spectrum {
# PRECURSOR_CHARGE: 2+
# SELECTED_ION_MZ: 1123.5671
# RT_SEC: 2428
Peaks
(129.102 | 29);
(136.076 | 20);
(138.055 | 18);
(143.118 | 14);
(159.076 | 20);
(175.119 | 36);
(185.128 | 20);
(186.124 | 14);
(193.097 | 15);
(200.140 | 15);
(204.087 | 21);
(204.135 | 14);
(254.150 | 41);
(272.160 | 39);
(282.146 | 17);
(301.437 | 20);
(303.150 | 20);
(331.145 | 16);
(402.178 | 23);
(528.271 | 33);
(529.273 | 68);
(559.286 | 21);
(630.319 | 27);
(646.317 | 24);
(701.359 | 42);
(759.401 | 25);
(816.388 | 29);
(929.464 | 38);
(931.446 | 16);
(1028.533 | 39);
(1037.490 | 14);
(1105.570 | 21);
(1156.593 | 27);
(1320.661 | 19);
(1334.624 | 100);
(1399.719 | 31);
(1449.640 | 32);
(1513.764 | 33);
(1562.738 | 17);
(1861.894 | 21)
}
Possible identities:
1) LASLPTTLDPAEYDISPE[+57.0215]TR	medium
Neutral mass: 2245.120 Da
Assigned peaks:
- 175.119: y(1) +R
- 559.286: y(4) +PE[+57.0215]T
- 646.317: y(5) +S
- 759.401: y(6) +I
- 1037.490: y(8) +YD
- 1334.624: y(11) +PAE
- 1449.640: y(12) +D
- 1562.738: y(13) +L
- 1861.894: y(16) +PTT
- 931.446: y(16)^2
- 185.128: b(2) +LA
- 272.160: b(3) +S
- 254.150: b(3)-H2O
- 528.271: PTTLD internal
- 136.076: Y immonium

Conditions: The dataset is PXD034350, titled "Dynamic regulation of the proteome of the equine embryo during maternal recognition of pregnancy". The sample originates from Equus caballus. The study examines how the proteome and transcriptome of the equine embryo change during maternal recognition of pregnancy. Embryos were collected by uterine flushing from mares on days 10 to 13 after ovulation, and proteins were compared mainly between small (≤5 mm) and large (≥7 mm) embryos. Conditions of this sample: material: embryo (conceptus). Protease: trypsin. Tandem mass spectra were obtained on Q Exactive HF by means of HCD fragmentation.